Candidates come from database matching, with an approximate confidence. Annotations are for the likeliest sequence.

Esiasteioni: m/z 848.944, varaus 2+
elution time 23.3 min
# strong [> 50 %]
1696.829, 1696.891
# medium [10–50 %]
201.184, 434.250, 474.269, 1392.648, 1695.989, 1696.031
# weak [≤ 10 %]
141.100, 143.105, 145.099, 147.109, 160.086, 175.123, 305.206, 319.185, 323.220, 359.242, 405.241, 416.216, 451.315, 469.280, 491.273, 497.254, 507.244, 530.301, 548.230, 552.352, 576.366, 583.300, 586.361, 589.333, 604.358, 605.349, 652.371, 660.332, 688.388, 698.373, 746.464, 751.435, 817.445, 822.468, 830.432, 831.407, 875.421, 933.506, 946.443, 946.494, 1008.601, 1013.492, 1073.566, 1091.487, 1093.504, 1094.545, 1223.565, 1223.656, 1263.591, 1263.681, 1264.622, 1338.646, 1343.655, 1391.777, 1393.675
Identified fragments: [(359.24, "y3"), (434.25, "b1"), (474.27, "y4"), (491.27, "b2"), (576.37, "a3"), (586.36, "b3-H2O"), (604.36, "b3"), (660.33, "y6"), (751.44, "b4"), (822.47, "b5"), (875.42, "y9"), (946.44, "y10"), (1338.65, "b11")]
Candidates:
  [+304.2054]-EGIFASGAADDAIR (99%)
Mods: an iTRAQ 8-plex tag on the N-terminus | Elemental formula: C66[13C]7H117N20[15N]O25 | Theoretical neutral mass: 1695.8735 Da | Cleavages seen: 8 of 13 | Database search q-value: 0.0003 | Observed mass: 1695.873 Da

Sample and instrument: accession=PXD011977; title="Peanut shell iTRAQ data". Organism of origin: Arachis hypogaea. Sample conditions: run type: fraction series; material: shell; extract: high-pH reversed-phase peptide fraction; itraq channels: mixed treatment conditions. Digestion enzyme: trypsin. Source instrument: TripleTOF 5600.